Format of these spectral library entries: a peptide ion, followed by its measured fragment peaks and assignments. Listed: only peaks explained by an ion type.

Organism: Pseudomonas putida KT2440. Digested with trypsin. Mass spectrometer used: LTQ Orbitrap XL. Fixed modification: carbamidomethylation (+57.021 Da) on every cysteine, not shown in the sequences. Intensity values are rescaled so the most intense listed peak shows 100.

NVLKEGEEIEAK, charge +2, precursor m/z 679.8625
129.1023	57	y1-H2O
130.0861	4	y1-NH3
147.1126	19	y1
186.1234	100	a2
214.1187	96	b2
218.1497	51	y2
242.1854	16	LK internal
327.2033	24	b3
347.1896	4	y3
516.7664	14	y9²⁺
573.3087	33	y10²⁺
671.3456	14	p-NH3²⁺
775.3779	25	y7
886.4061	4	y8-H2O
904.4247	51	y8
1032.5240	46	y9
1145.6029	36	y10
Confidence: 0.99